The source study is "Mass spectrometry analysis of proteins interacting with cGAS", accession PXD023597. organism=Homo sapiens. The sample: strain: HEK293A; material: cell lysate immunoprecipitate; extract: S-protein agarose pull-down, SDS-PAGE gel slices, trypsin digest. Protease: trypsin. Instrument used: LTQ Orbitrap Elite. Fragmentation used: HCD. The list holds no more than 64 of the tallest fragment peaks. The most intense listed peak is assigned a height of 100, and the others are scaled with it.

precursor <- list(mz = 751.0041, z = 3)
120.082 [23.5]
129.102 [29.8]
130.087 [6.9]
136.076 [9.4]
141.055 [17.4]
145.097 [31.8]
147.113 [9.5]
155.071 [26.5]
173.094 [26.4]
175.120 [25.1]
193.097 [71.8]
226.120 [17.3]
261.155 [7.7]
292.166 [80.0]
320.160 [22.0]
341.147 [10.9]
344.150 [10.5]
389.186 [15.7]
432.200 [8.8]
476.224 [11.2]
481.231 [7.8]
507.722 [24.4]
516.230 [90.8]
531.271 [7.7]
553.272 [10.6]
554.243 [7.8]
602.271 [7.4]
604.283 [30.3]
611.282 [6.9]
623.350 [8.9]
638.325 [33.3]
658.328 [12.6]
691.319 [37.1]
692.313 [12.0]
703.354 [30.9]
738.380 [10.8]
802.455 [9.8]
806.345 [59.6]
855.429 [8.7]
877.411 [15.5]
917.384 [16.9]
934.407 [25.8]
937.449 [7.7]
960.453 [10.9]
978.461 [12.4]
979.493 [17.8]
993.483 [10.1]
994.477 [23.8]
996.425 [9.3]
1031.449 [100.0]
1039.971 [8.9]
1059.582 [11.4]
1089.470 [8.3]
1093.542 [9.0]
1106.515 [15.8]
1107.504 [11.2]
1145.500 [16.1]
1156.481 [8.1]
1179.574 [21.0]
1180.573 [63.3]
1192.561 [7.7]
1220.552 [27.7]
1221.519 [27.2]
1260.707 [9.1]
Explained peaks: [(175.120, "y1 +R"), (476.224, "y3 +WD"), (691.319, "y5 +SQ"), (806.345, "y6 +D"), (934.407, "y7 +Q"), (1031.449, "y8 +P"), (516.230, "y8(2+)"), (1145.500, "y9 +N"), (1039.971, "y16(2+)"), (173.094, "b2 +TA"), (320.160, "b3 +F"), (604.283, "b5 +FH"), (703.354, "b6 +V"), (877.411, "b7 +C[Propionamide]"), (978.461, "b8 +T"), (1106.515, "b9 +Q"), (1220.552, "b10 +N"), (917.384, "y7-NH3"), (507.722, "y8-NH3(2+)"), (960.453, "b8-H2O"), (1089.470, "b9-NH3"), (602.271, "b10-NH3(2+)"), (145.097, "a2"), (292.166, "a3"), (1192.561, "a10"), (226.120, "int. PQ"), (341.147, "int. PQD"), (531.271, "int. FFHV"), (120.082, "imm. F")]
Top candidate: TAFFHVC[Propionamide]TQNPQDSQWDR (prob. 0.90)
Modified residues: propionamide on C7; Precursor error: -0.3 ppm; Explained intensity: 58%; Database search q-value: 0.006; From protein: Cyclic GMP-AMP synthase (CGAS, Q8N884); Location: 440-457; Neutral mass: 2249.990 Da; Stretches of unproven order: T1-A2, F4-H5, S14-Q15, W16-D17